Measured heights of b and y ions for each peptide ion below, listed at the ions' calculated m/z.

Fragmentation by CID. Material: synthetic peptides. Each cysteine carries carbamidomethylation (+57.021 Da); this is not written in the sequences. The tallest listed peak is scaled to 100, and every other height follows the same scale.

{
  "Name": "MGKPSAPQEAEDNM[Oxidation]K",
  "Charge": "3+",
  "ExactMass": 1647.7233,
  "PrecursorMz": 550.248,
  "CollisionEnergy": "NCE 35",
  "mass_to_charge": [159.086, 189.069, 204.599, 207.612, 251.128, 262.113, 294.148, 317.164, 326.634, 335.173, 362.153, 399.202, 408.191, 414.217, 426.674, 463.724, 490.703, 499.242, 501.249, 523.218, 539.229, 563.763, 572.286, 574.748, 621.277, 652.261, 666.790, 669.339, 678.298, 723.298, 730.838, 751.816, 759.349, 797.397, 852.340, 926.440, 980.399, 997.477, 1077.452, 1148.489, 1241.547],
  "int": [1, 1, 1, 1, 1, 1, 2, 16, 5, 13, 11, 39, 14, 2, 10, 60, 10, 42, 6, 42, 93, 9, 64, 7, 14, 72, 39, 5, 3, 75, 10, 16, 100, 16, 55, 7, 5, 2, 1, 1, 1],
  "ion": ["b3²⁺", "b2", "y3²⁺", "b4²⁺", "b5²⁺", "y4²⁺", "y2", "b3", "y5²⁺", "b7²⁺", "y6²⁺", "b8²⁺", "y3", "b4", "y7²⁺", "b9²⁺", "y8²⁺", "b10²⁺", "b5", "y4", "y9²⁺", "b11²⁺", "b6", "y10²⁺", "b12²⁺", "y5", "y12²⁺", "b7", "b13²⁺", "y6", "y13²⁺", "b14²⁺", "y14²⁺", "b8", "y7", "b9", "y8", "b10", "y9", "y10", "b12"]
}

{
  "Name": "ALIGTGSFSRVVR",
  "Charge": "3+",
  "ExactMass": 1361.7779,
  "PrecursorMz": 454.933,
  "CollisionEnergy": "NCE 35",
  "mass_to_charge": [175.119, 185.128, 187.132, 265.182, 274.187, 298.213, 308.698, 355.234, 373.256, 382.232, 425.748, 495.772, 504.783, 513.303, 529.357, 533.294, 589.836, 594.840, 600.335, 616.389, 646.378, 747.404, 763.457, 834.436, 990.537],
  "int": [1, 24, 1, 1, 1, 11, 1, 2, 1, 1, 2, 1, 8, 1, 1, 56, 100, 1, 1, 1, 1, 1, 1, 1, 1],
  "ion": ["y1", "b2", "y3²⁺", "y4²⁺", "y2", "b3", "y5²⁺", "b4", "y3", "y6²⁺", "y7²⁺", "b10²⁺", "y9²⁺", "b6", "y4", "y10²⁺", "y11²⁺", "b12²⁺", "b7", "y5", "y12²⁺", "b8", "y6", "b9", "b10"]
}

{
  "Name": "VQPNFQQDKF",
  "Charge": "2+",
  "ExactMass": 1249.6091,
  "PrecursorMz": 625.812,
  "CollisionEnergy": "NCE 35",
  "mass_to_charge": [228.134, 294.181, 325.187, 333.166, 409.208, 439.230, 512.248, 537.267, 543.272, 576.278, 586.298, 665.325, 714.357, 812.394, 842.416, 926.437, 957.442, 1023.489, 1085.537, 1151.548],
  "int": [22, 1, 1, 1, 1, 1, 71, 1, 3, 3, 3, 1, 2, 2, 1, 1, 3, 100, 1, 1],
  "ion": ["b2", "y2", "b3", "y5²⁺", "y3", "b4", "y8²⁺", "y4", "b9²⁺", "y9²⁺", "b5", "y5", "b6", "y6", "b7", "y7", "b8", "y8", "b9", "y9"]
}

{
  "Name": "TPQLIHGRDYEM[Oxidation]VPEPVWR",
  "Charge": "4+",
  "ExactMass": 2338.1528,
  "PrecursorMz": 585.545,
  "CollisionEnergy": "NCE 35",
  "mass_to_charge": [175.119, 199.108, 230.637, 279.163, 327.166, 340.186, 345.700, 361.198, 374.211, 392.211, 394.540, 440.250, 441.745, 452.262, 460.267, 486.566, 519.589, 531.589, 550.596, 551.940, 553.334, 557.319, 579.784, 591.307, 594.954, 596.283, 627.305, 633.977, 655.828, 660.328, 661.316, 671.672, 686.362, 690.393, 718.829, 722.354, 729.346, 746.709, 747.415, 778.880, 783.415, 796.880, 827.406, 882.483, 891.928, 903.516, 940.454, 950.462, 989.988, 1018.543, 1029.519, 1119.560, 1310.649, 1457.684],
  "int": [1, 3, 1, 9, 1, 1, 1, 2, 1, 60, 1, 1, 1, 1, 2, 45, 19, 1, 1, 4, 3, 34, 3, 1, 2, 1, 1, 1, 3, 1, 1, 1, 3, 1, 1, 3, 56, 1, 3, 100, 41, 2, 1, 1, 12, 1, 1, 1, 1, 1, 1, 1, 1, 1],
  "ion": ["y1", "b2", "y3²⁺", "y4²⁺", "b3", "b9³⁺", "b6²⁺", "y2", "b7²⁺", "y6²⁺", "b10³⁺", "b4", "y7²⁺", "b8²⁺", "y3", "b12³⁺", "b13³⁺", "y12³⁺", "y13³⁺", "b14³⁺", "b5", "y4", "y9²⁺", "b10²⁺", "b15³⁺", "y14³⁺", "b16³⁺", "y15³⁺", "b11²⁺", "b17³⁺", "y10²⁺", "y16³⁺", "y5", "b6", "y11²⁺", "b18³⁺", "b12²⁺", "y18³⁺", "b7", "b13²⁺", "y6", "y12²⁺", "b14²⁺", "y7", "b15²⁺", "b8", "b16²⁺", "y15²⁺", "b17²⁺", "b9", "y8", "y18²⁺", "b11", "b12"]
}

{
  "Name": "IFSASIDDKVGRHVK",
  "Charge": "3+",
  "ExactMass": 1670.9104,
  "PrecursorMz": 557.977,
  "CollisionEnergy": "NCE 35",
  "mass_to_charge": [246.181, 261.160, 270.174, 348.192, 348.219, 383.240, 412.267, 419.229, 469.780, 489.251, 506.261, 527.294, 539.341, 567.295, 583.836, 596.363, 619.345, 627.352, 645.346, 662.870, 695.431, 706.386, 713.875, 734.372, 763.410, 779.920, 823.526, 849.399, 938.553, 977.494, 1053.580, 1076.562, 1166.664, 1253.696],
  "int": [1, 6, 1, 1, 1, 1, 3, 1, 4, 1, 1, 3, 2, 1, 3, 1, 1, 7, 1, 4, 1, 100, 1, 1, 3, 21, 1, 1, 1, 1, 1, 1, 1, 1],
  "ion": ["y2", "b2", "y4²⁺", "b3", "y6²⁺", "y3", "y7²⁺", "b4", "y8²⁺", "b9²⁺", "b5", "y9²⁺", "y4", "b11²⁺", "y10²⁺", "y5", "b6", "y11²⁺", "b12²⁺", "y12²⁺", "y6", "y13²⁺", "b13²⁺", "b7", "b14²⁺", "y14²⁺", "y7", "b8", "y8", "b9", "y9", "b10", "y10", "y11"]
}

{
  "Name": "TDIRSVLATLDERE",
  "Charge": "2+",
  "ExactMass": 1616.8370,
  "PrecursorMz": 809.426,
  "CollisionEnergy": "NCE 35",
  "mass_to_charge": [304.162, 330.166, 393.229, 417.204, 433.204, 479.272, 486.267, 523.280, 548.231, 566.796, 573.299, 593.327, 644.846, 661.315, 672.367, 701.388, 735.899, 758.902, 762.363, 785.452, 833.400, 856.489, 946.484, 957.536, 1045.552, 1070.620, 1132.584, 1185.647, 1288.686, 1314.690, 1470.791],
  "int": [2, 1, 1, 1, 14, 1, 1, 1, 1, 1, 1, 1, 1, 1, 1, 100, 3, 1, 1, 1, 1, 1, 1, 1, 1, 1, 2, 11, 1, 1, 1],
  "ion": ["y2", "b3", "b7²⁺", "y7²⁺", "y3", "b9²⁺", "b4", "y9²⁺", "y4", "y10²⁺", "b5", "b11²⁺", "y11²⁺", "y5", "b6", "y12²⁺", "b13²⁺", "y13²⁺", "y6", "b7", "y7", "b8", "y8", "b9", "y9", "b10", "y10", "b11", "y11", "b12", "b13"]
}